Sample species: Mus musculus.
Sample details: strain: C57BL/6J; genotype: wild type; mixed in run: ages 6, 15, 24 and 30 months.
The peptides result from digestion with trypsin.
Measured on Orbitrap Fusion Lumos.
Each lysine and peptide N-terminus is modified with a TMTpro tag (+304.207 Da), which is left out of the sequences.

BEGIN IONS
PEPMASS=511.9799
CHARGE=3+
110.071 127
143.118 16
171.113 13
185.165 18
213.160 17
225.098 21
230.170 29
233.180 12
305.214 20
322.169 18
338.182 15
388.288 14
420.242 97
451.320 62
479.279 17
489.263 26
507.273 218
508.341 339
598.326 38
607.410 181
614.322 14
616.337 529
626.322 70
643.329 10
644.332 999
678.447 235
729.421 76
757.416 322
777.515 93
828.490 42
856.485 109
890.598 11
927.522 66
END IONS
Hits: {"DSHLVAVGK": "99%"}
Chemical formula: C56[13C]14H118N14[15N]4O19
Error: +0.5 ppm
Matched intensity: 97%
Backbone bonds with an ion: 8 of 8
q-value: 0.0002
Precursor neutral mass: 1532.918 Da
Order not fixed by the main ion series: none
Annotation: 644.33: b3; 616.34: a3; 508.34: y2; 757.42: b4; 678.45: y4; 507.27: b2; 607.41: y3; 110.07: imm(H); 856.49: b5; 420.24: b1; 777.52: y5; 729.42: a4; 626.32: b3-H2O; 927.52: b6; 451.32: y1; 828.49: a5; 489.26: b2-H2O; 225.10: int SH; 305.21: whole tag; 185.17: int LV-CO; 479.28: a2; 213.16: int LV; 143.12: int VA-CO; 338.18: int SHL; 171.11: int VA; 890.60: y6